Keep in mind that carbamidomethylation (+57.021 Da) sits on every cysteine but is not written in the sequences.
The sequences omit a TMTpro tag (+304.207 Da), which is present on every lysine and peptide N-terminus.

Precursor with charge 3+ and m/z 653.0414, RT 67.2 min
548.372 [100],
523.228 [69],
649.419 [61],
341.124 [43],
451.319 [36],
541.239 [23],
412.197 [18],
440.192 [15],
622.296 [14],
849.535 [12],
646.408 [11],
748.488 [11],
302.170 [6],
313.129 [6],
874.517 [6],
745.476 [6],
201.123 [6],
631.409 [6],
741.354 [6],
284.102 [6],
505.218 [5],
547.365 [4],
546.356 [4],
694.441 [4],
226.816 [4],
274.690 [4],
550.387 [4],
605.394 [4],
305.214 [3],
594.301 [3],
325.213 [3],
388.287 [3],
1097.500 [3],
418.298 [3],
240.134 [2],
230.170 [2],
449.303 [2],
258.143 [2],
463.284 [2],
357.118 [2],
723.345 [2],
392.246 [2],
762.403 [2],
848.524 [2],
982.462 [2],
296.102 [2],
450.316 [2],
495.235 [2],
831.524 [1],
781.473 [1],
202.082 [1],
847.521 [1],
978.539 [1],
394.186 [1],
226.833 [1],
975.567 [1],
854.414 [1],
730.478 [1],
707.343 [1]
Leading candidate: LLDVETSNSGSVK (prob. 0.90)
Calculated monoisotopic mass: 1956.1025 Da | Intensity explained: 14% | Bond coverage: 9 of 12 | Source protein: CheW2 protein (cheW2, Q6MJF0) | Location: 66-78 | Protein's organism: Bdellovibrio bacteriovorus | Observed mass: 1956.102 Da | Order taken from the database: L2-D3, S7-N8, G10-S11
Explained peaks: 451.319 y1, 550.387 y2, 694.441 y4, 781.473 y5, 418.298 b1, 646.408 b3, 745.476 b4, 874.517 b5, 975.567 b6, 305.214 cleaved tag

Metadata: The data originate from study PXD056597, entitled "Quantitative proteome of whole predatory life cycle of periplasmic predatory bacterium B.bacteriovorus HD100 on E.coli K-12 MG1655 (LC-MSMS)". The sample was taken from Bdellovibrio bacteriovorus HD100. Sample conditions: strain: HD100 and K-12 MG1655; material: cell pellet; genotype: wild type; medium: Ca/HEPES buffer. The proteins were cleaved with trypsin. The mass spectrometer used for acquisition was Orbitrap Fusion Lumos.